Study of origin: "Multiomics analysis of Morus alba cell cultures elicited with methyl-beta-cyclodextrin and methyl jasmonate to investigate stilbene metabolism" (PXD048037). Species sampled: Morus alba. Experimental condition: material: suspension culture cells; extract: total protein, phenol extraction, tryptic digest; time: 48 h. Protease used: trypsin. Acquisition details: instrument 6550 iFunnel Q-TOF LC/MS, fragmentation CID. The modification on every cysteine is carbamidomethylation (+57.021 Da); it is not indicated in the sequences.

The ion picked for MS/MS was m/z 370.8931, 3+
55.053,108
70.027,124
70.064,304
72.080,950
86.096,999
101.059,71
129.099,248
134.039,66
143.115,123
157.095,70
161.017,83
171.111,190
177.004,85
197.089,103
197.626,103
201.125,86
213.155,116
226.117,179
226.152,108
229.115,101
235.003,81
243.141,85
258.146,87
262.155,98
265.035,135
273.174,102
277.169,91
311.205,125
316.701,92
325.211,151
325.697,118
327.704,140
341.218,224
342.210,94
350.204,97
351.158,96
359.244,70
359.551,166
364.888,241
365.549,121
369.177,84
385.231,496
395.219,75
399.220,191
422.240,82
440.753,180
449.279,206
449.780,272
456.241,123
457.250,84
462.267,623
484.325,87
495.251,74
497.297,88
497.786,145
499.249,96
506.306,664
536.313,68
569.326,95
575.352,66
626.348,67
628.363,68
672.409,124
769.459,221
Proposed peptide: VNKPPLSLSR [confident]
Elemental formula: C49H87N15O14; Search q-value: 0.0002; Residues the ladder does not order: S7-L8, S9-R10
Fragment assignments:
55.053,108 <unassigned>
70.027,124 <unassigned>
70.064,304 <Imm-P>
72.080,950 <Imm-V>
86.096,999 <Imm-L/I>
101.059,71 <unassigned>
129.099,248 <unassigned>
134.039,66 <unassigned>
143.115,123 <unassigned>
157.095,70 <unassigned>
161.017,83 <unassigned>
171.111,190 <unassigned>
177.004,85 <unassigned>
197.089,103 <b2-NH3+>
197.626,103 <unassigned>
201.125,86 <LS internal>
213.155,116 <unassigned>
226.117,179 <unassigned>
226.152,108 <unassigned>
229.115,101 <unassigned>
235.003,81 <unassigned>
243.141,85 <unassigned>
258.146,87 <unassigned>
262.155,98 <y2+>
265.035,135 <unassigned>
273.174,102 <unassigned>
277.169,91 <unassigned>
311.205,125 <unassigned>
316.701,92 <unassigned>
325.211,151 <b6++>
325.697,118 <unassigned>
327.704,140 <y6-H2O++>
341.218,224 <unassigned>
342.210,94 <b3+>
350.204,97 <unassigned>
351.158,96 <unassigned>
359.244,70 <unassigned>
359.551,166 <unassigned>
364.888,241 <p-H2O+++>
365.549,121 <unassigned>
369.177,84 <unassigned>
385.231,496 <y7++>
395.219,75 <unassigned>
399.220,191 <unassigned>
422.240,82 <b4-NH3+>
440.753,180 <unassigned>
449.279,206 <y8++>
449.780,272 <unassigned>
456.241,123 <unassigned>
457.250,84 <unassigned>
462.267,623 <y4+>
484.325,87 <unassigned>
495.251,74 <unassigned>
497.297,88 <y9-H2O++>
497.786,145 <y9-NH3++>
499.249,96 <unassigned>
506.306,664 <y9++>
536.313,68 <b5+>
569.326,95 <unassigned>
575.352,66 <y5+>
626.348,67 <unassigned>
628.363,68 <unassigned>
672.409,124 <y6+>
769.459,221 <y7+>